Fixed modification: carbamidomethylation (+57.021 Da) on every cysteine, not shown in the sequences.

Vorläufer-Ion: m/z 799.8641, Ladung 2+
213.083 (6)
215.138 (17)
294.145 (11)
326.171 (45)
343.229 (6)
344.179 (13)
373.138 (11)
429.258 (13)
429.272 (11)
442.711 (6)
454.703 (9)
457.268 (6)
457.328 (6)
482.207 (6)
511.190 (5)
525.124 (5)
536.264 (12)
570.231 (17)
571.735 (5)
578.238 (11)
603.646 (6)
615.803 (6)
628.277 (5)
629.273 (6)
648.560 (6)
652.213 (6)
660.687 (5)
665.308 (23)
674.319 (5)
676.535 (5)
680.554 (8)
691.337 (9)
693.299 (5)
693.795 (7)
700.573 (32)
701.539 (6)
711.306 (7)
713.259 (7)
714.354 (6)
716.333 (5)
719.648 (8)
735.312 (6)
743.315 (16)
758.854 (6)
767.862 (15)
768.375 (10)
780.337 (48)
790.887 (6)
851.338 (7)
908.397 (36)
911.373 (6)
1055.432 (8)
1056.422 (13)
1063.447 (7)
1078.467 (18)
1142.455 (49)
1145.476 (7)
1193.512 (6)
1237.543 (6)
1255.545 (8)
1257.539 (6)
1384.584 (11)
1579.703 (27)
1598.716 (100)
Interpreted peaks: 294.145: y2 +M(ox)K; 536.264: y4 +EL; 665.308: y5 +E; 780.337: y6 +D; 908.397: y7 +Q; 454.703: y7(2+); 1055.432: y8 +M(ox); 1142.455: y9 +S; 571.735: y9(2+); 1255.545: y10 +L; 628.277: y10(2+); 1384.584: y11 +E; 743.315: y12(2+) +T; 215.138: b2 +LT; 344.179: b3 +E; 457.268: b4 +L; 691.337: b6 +SM(ox); 1063.447: b9 +QDE; 343.229: y3-CH4SO; 1078.467: y9-CH4SO; 1237.543: y10-H2O; 326.171: b3-H2O; 767.862: prec-CH4SO(2+); 1598.716: prec
Possible identities:
- LTELSM(ox)QDEELM(ox)K, 99%
Elemental formula: C65H111N15O27S2; Matched intensity: 59%; Bonds covered: 10 of 12; Protein: Mitochondrial import inner membrane translocase subunit Tim10 (TIMM10, Q2NKR1); Residues: 69-81; Neutral mass: 1597.714 Da

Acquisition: This sample is of Bos taurus origin. Proteins were digested with trypsin. Acquisition was done on timsTOF.